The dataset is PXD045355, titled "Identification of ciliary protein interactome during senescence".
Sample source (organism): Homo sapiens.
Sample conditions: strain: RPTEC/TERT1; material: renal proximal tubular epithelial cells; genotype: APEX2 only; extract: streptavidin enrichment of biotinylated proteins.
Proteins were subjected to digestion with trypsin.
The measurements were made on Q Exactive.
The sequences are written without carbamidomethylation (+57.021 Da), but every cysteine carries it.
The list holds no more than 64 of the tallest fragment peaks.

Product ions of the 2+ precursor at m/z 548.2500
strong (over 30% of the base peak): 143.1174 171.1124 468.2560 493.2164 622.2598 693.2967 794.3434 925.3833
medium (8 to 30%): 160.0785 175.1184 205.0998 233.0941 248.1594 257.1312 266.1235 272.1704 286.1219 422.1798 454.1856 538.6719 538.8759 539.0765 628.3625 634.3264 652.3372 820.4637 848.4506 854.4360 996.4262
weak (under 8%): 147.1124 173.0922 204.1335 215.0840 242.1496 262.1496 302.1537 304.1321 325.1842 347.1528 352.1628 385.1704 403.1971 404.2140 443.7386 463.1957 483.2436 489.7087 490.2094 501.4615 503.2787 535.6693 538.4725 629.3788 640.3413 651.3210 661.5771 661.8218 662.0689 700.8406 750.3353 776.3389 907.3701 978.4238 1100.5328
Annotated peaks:
175.12  y1
262.15  y2
422.18  y3
493.22  y4
622.26  y5
693.30  y6
347.15  y6^2+
794.34  y7
925.38  y8
463.20  y8^2+
996.43  y9
171.11  b2
302.15  b3
403.20  b4
776.34  y7-H2O
907.37  y8-H2O
454.19  y8-H2O^2+
489.71  y9-H2O^2+
143.12  a2
173.09  internal-TA
205.10  internal-MT-CO
215.08  internal-MT-H2O
233.09  internal-MT
286.12  internal-AMT-H2O
304.13  internal-AMT
Putative IDs:
#1 VAMTAEACSR, almost certain, 99%
Elemental formula: C42H74N14O16S2
Theoretical neutral mass: 1094.4849 Da
Error: +0.5 ppm
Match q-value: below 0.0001
Taxon: Homo sapiens
Observed mass: 1094.485 Da
Likely co-fragmented peptide: LQDVHVAEGK (2+, m/z 548.29): y1 147.11, y2 204.13, b2 242.15, y4 404.21, y5 503.28, y6 640.34, y8 854.44